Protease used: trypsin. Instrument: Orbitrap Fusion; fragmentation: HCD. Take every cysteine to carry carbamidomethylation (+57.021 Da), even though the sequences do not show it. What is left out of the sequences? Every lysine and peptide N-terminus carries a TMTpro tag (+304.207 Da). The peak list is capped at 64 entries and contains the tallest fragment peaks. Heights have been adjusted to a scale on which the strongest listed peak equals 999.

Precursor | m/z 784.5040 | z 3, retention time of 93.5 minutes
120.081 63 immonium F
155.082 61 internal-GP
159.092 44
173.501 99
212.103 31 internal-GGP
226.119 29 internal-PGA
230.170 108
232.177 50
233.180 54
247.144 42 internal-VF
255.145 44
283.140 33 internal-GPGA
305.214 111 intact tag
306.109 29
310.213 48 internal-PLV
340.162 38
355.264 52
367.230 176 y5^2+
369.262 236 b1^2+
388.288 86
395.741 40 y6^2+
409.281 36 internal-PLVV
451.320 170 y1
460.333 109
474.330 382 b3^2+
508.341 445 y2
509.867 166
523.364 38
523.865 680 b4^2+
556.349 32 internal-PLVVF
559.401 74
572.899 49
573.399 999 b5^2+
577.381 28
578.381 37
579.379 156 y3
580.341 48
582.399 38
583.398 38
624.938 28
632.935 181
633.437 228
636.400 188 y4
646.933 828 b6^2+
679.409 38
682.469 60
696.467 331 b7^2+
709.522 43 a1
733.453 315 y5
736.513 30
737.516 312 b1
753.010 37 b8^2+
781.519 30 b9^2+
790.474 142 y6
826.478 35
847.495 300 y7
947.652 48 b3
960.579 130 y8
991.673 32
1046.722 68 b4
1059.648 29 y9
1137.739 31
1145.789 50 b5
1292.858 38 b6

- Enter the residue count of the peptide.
  It has 15 residues.

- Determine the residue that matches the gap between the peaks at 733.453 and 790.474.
  The gap amounts to 57.021; the matching residue is glycine (G) at residue mass 57.021.

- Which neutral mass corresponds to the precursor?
  By the relation M = (m/z − 1.00728) × 3, M is 2350.490 Da.

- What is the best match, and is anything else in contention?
    KPLVVFVLGGPGAGK: very high

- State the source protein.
  UMP-CMP kinase (Cmpk1, Q4KM73), residues 2 to 16.

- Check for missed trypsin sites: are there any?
  Zero missed sites.

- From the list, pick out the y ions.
  y1, y2, y3, y4, y5, y6, y7, y8 and y9.

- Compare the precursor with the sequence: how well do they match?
  Using the theoretical m/z of 784.5047, one obtains an error of -0.9 ppm.